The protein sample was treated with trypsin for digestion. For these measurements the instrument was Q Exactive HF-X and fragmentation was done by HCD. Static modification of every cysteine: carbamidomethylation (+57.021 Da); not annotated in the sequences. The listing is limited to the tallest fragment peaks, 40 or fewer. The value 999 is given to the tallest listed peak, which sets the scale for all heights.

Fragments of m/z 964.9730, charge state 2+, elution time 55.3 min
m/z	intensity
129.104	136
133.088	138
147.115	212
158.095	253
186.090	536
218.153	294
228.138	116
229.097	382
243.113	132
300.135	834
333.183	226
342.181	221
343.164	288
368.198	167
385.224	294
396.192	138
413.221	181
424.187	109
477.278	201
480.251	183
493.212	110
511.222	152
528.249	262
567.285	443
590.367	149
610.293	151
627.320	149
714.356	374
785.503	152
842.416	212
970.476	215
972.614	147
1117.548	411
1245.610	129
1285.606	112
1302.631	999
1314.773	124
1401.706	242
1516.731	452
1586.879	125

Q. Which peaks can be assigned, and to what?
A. y1 (147.12) | y2 (218.15) | y3 (333.18) | y4 (480.25) | y5 (567.29) | y6 (714.36) | y7 (842.42) | y8 (970.48) | y9 (1117.55) | y10 (1245.61) | y11 (1302.63) | y12 (1401.71) | y13 (1516.73) | b2 (186.09) | b3 (243.11) | b4 (300.14) | b5 (413.22) | b6 (528.25) | b7 (627.32) | y1-H2O (129.10) | y11-NH3 (1285.61) | b5-NH3 (396.19) | b6-NH3 (511.22) | b7-NH3 (610.29) | a2 (158.10) | a5 (385.22) | internal GGI (228.14) | internal GGID (343.16)

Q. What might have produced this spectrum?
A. NAGGIDVGQFQQFSFDAK
Est. probability: 0.99

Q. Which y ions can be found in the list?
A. y1, y2, y3, y4, y5, y6, y7, y8, y9, y10, y11, y12 and y13.

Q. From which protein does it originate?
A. DUF1775 domain-containing protein (CNY62_04035, A0A1D2KDZ1, Brochothrix thermosphacta), residues 96 to 113; it is shared, with other genes numbering 1.

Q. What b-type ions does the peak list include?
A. b2, b3, b4, b5, b6 and b7.

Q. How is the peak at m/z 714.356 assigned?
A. m/z 714.356 is due to y6, that is, the last 6 residues (FSFDAK), charge 1+.